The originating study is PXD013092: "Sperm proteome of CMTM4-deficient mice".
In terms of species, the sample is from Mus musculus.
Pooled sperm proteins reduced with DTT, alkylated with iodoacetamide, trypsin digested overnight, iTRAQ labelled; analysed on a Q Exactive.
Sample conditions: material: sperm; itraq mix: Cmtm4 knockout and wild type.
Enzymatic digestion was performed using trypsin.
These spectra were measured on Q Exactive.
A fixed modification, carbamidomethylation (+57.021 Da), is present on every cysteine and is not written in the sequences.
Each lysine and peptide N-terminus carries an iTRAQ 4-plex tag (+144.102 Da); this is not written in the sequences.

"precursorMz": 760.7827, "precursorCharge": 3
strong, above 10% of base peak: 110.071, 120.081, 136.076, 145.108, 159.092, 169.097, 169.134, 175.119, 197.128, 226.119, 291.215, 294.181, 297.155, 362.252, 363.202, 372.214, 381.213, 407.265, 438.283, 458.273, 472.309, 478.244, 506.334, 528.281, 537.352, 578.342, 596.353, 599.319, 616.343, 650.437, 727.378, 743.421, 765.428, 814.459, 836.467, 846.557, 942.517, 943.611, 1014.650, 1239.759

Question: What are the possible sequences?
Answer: APPSVFAQVPQAPPVLVFK [very strong, 99%]

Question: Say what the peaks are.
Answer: immonium F 120.081, cleaved tag 145.108, internal-AP 169.097, internal-VP-28 169.134, internal-VP 197.128, internal-PQ 226.119, y(1) 291.215, internal-PPV 294.181, internal-PQA 297.155, internal-PPSV 381.213, internal-PPVL 407.265, y(2) 438.283, y(7)^2 472.309, internal-PPVLV 506.334, internal-PPSVF 528.281, y(3) 537.352, b(5)-18 578.342, b(5) 596.353, internal-PPSVFA 599.319, y(4) 650.437, b(6) 743.421, b(7) 814.459, y(6) 846.557, b(8) 942.517, y(7) 943.611, y(8) 1014.650, y(10) 1239.759